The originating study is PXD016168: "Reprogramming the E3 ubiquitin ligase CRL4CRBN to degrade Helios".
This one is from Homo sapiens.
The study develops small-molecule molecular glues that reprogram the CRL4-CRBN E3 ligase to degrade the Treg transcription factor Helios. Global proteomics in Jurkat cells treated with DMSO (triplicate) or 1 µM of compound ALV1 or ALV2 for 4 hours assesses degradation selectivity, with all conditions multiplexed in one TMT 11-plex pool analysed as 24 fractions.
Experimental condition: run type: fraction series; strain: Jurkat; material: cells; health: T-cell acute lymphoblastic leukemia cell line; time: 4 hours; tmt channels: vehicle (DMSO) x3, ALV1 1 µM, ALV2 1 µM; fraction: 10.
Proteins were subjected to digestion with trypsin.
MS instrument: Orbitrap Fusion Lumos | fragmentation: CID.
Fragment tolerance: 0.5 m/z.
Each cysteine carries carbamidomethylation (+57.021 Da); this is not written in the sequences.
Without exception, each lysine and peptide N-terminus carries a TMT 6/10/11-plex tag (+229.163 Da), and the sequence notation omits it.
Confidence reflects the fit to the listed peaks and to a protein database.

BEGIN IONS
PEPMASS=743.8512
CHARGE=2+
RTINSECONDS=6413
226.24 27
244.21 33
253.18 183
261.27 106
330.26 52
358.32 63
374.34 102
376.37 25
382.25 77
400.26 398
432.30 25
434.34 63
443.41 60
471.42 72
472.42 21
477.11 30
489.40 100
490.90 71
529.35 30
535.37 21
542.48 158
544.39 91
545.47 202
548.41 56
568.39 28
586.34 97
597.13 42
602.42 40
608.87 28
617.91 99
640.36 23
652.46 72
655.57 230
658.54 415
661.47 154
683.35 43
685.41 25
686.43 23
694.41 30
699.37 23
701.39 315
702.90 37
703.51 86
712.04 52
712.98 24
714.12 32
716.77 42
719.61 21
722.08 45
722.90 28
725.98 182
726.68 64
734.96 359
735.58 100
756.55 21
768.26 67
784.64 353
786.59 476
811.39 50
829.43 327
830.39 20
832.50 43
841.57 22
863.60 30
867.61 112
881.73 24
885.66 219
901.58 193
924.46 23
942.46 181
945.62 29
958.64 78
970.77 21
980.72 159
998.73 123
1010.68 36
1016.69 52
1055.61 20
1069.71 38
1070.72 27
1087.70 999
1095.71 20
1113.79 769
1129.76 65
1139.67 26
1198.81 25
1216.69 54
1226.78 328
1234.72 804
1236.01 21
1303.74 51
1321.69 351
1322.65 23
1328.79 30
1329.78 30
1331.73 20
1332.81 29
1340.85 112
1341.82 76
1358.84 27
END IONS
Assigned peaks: [(253.18, "y2"), (400.26, "y3"), (529.35, "y4"), (586.34, "y5"), (701.39, "y6"), (829.43, "y7"), (942.46, "y8"), (1055.61, "y9"), (432.30, "b2"), (545.47, "b3"), (658.54, "b4"), (786.59, "b5"), (901.58, "b6"), (958.64, "b7"), (1087.70, "b8"), (1234.72, "b9"), (1321.69, "b10"), (382.25, "y3-H2O"), (568.39, "y5-H2O"), (683.35, "y6-H2O"), (811.39, "y7-H2O"), (924.46, "y8-H2O"), (1069.71, "b8-H2O"), (1216.69, "b9-H2O"), (1303.74, "b10-H2O"), (734.96, "p-H2O++"), (830.39, "y7 M+1"), (1322.65, "b10 M+1")]
Match: DSLLQDGEFSM[Oxidation]
Probability correct: 0.99
Modifications: oxidation on M11 | Error: +1.2 ppm | Backbone bonds with an ion: 9 of 10 | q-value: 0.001 | From protein: Profilin-1 (PFN1, P07737) | Residues: 76-86 | Protein's organism: Homo sapiens | Termini: one end was not made by the enzyme